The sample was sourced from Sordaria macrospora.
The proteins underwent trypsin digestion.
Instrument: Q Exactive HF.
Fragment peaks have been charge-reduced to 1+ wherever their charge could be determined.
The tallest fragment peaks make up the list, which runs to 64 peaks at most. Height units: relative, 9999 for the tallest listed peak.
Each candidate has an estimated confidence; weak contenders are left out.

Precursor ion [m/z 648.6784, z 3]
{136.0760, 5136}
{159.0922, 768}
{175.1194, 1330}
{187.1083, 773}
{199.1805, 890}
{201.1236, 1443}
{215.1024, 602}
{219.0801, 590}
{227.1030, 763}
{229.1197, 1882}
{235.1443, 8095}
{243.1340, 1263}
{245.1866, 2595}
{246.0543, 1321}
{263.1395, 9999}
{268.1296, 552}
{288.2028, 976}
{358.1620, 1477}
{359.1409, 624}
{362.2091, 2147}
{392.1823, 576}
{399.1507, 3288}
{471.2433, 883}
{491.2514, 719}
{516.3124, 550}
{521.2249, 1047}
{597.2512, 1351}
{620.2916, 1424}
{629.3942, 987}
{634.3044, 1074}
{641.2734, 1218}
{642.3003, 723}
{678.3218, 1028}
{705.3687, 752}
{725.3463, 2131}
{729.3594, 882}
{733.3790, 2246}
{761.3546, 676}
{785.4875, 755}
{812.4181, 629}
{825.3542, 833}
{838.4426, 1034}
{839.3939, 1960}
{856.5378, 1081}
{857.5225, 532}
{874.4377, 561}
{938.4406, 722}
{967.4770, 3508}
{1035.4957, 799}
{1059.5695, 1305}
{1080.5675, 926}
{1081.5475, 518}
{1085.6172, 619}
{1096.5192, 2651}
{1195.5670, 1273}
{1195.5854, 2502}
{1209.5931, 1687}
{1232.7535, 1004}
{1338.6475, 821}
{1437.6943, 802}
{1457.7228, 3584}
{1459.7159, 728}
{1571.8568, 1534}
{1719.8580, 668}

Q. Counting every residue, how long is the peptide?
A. 17 residues in total.

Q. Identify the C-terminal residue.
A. L/I, that is, leucine or isoleucine.

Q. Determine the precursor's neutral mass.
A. 1943.013 Da, which is the difference m/z − 1.00728 multiplied by 3.

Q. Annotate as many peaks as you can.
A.
m/z 245.1866: y2 +IL
m/z 263.1395: b2 +VY
m/z 362.2091: b3 +V
m/z 491.2514: b4 +E
m/z 620.2916: b5 +E
m/z 733.3790: b6 +L
m/z 1059.5695: b9 +KPT
m/z 1457.7228: b13
m/z 729.3594: b13^2
m/z 235.1443: a2
m/z 358.1620: int VEE
m/z 392.1823: int YVE
m/z 399.1507: int PEGD
m/z 471.2433: int VEEL
m/z 521.2249: int YVEE
m/z 597.2512: int PTPEGD
m/z 136.0760: immonium Y

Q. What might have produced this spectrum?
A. VYVEELKPTPEGDLEIL - 99%

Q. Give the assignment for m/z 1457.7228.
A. The peak at m/z 1457.7228 is assigned to b13, which represents the first 13 residues (VYVEELKPTPEGD), charge 1+.

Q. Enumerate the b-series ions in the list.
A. b2, b3, b4, b5, b6, b9 and b13.

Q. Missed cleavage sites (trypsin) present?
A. None present.

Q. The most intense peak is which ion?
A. You are looking at b2 at m/z 263.1395, which corresponds to the first 2 residues (VY), charge 1+.